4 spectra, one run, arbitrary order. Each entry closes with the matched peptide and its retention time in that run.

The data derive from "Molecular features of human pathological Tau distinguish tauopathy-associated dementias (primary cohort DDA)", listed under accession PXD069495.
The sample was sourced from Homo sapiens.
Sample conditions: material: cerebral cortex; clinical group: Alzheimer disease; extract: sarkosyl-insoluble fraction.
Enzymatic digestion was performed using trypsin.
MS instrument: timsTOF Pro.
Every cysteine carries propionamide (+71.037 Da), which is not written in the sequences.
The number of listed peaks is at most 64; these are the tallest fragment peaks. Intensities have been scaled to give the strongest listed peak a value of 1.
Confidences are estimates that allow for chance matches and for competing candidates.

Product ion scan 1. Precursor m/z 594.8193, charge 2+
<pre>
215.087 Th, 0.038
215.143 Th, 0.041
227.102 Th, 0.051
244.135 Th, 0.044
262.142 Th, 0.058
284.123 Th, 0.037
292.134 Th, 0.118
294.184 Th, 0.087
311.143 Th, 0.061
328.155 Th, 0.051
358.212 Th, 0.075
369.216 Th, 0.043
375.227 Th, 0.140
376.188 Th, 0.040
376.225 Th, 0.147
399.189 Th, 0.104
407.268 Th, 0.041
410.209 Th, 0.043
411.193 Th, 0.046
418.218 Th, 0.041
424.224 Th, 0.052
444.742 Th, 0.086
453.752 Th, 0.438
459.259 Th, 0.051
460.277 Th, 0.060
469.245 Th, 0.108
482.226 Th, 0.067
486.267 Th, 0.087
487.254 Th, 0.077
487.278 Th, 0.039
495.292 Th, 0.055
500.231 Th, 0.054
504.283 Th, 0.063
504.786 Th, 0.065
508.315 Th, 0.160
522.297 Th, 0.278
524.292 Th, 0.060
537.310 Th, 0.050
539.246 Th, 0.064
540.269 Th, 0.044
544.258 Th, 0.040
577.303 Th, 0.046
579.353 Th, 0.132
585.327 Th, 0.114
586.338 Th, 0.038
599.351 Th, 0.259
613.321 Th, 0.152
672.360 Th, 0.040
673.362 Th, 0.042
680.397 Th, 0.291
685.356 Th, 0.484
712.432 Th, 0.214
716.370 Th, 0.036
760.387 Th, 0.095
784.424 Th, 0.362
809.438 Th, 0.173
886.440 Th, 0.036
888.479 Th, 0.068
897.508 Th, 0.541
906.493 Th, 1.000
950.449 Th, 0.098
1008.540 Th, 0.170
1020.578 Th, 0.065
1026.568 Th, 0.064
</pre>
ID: YQLVYFLDK 99%
Peak identities:
- 262.142: y2
- 375.227: y3
- 522.297: y4
- 685.356: y5
- 784.424: y6
- 897.508: y7
- 292.134: b2
- 504.283: b4
- 244.135: y2-H2O
- 1008.540: y8-NH3
- 504.786: y8-NH3^2
- 486.267: b4-H2O
- 487.254: b4-NH3
- 376.188: internal FLD
- 376.225: internal LVY
- 410.209: internal VYF
- 424.224: internal YFL
Retention time: 73.4 min

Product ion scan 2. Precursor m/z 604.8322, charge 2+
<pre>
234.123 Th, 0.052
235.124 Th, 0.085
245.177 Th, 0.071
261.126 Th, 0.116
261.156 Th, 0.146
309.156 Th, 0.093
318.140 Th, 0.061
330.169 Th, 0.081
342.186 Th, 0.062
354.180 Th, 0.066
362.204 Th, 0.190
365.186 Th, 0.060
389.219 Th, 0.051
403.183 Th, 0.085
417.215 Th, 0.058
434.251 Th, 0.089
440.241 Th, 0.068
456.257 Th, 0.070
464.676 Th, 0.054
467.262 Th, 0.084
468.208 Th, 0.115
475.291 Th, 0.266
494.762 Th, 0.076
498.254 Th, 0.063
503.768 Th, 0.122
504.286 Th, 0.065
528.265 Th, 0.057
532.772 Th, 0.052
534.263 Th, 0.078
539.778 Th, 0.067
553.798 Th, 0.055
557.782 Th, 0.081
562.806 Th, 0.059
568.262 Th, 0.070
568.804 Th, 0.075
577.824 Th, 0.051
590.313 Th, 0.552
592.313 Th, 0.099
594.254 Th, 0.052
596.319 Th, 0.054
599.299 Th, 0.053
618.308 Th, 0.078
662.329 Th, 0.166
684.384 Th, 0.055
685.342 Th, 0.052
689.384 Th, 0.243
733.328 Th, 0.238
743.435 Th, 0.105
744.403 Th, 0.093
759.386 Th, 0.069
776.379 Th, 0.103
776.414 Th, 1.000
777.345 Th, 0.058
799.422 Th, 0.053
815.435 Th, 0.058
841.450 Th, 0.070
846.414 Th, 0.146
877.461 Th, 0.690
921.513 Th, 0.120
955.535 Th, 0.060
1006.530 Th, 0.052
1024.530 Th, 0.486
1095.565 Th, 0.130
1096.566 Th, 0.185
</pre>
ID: LAFTSVDLTNK 99%
Peak identities:
- 261.156: y2
- 362.204: y3
- 475.291: y4
- 590.313: y5
- 689.384: y6
- 776.414: y7
- 877.461: y8
- 1024.530: y9
- 1095.565: y10
- 759.386: y7-NH3
- 503.768: y9-H2O^2
- 539.778: y10-NH3^2
- 596.319: precursor-NH3^2
- 403.183: internal TSVD
Retention time: 57.7 min

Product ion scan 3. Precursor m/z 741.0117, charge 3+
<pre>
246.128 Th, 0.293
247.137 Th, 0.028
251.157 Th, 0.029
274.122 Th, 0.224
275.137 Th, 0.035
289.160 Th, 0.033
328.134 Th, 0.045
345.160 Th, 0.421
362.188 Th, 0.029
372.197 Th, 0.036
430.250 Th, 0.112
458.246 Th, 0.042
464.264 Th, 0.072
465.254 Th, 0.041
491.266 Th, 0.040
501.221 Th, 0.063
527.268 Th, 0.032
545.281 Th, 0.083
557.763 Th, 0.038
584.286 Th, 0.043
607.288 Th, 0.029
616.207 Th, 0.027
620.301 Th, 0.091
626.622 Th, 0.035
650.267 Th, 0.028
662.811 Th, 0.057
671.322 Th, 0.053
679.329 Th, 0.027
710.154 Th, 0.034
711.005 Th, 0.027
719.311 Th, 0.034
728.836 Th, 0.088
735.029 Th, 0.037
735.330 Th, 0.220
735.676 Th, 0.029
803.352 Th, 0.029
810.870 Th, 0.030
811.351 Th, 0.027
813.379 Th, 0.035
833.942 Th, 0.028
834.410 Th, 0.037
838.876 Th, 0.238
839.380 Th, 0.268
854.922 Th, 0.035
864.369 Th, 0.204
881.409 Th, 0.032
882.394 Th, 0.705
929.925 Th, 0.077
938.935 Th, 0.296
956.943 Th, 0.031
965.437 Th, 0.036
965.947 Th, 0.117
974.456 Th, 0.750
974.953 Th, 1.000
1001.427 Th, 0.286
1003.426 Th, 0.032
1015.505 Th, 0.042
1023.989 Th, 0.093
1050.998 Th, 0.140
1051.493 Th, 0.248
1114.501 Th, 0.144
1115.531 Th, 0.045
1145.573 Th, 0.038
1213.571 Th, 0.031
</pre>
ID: CVALSGYDQVLHEDETTNR 99%
Peak identities:
- 289.160: y2
- 491.266: y4
- 246.128: y4^2
- 620.301: y5
- 735.330: y6
- 864.369: y7
- 1001.427: y8
- 501.221: y8^2
- 1114.501: y9
- 557.763: y9^2
- 1213.571: y10
- 607.288: y10^2
- 671.322: y11^2
- 728.836: y12^2
- 838.876: y14^2
- 882.394: y15^2
- 938.935: y16^2
- 974.456: y17^2
- 1023.989: y18^2
- 274.122: b2
- 345.160: b3
- 458.246: b4
- 545.281: b5
- 679.329: b12^2
- 372.197: y3-H2O
- 662.811: y11-NH3^2
- 929.925: y16-H2O^2
- 965.437: y17-H2O^2
- 965.947: y17-NH3^2
- 527.268: b5-H2O
- 584.286: b6-H2O
- 430.250: a4
- 839.380: y14^2 13C
- 974.953: y17^2 13C
Retention time: 55.3 min

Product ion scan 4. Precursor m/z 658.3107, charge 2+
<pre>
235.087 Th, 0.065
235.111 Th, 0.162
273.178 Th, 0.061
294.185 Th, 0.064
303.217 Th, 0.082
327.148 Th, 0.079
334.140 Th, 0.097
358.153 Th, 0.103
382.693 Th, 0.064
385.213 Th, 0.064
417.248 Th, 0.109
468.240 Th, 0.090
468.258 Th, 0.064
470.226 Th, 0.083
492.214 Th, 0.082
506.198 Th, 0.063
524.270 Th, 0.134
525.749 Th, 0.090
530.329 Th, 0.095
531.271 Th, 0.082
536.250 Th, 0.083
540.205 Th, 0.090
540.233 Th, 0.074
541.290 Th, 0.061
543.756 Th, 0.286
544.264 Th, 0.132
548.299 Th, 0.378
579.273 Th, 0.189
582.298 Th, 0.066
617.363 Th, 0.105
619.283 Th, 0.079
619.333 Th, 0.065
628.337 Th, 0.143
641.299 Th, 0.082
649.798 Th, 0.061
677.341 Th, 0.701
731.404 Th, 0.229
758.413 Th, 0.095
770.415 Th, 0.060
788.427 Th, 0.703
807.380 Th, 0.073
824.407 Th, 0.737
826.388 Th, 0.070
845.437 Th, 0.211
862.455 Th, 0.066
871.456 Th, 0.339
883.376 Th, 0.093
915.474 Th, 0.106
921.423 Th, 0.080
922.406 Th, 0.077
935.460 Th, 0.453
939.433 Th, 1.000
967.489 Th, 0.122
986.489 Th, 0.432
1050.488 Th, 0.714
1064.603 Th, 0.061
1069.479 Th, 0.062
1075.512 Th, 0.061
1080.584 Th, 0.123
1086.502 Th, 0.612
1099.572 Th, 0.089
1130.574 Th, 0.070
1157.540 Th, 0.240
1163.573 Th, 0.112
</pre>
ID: GTAFDFENMKR 99%
Peak identities:
- 303.217: y2
- 548.299: y4
- 677.341: y5
- 824.407: y6
- 939.433: y7
- 470.226: y7^2
- 1086.502: y8
- 543.756: y8^2
- 1157.540: y9
- 579.273: y9^2
- 492.214: b5
- 531.271: y4-NH3
- 807.380: y6-NH3
- 921.423: y7-H2O
- 922.406: y7-NH3
- 1069.479: y8-NH3
- 649.798: precursor-NH3^2
- 334.140: internal AFD
Retention time: 49.8 min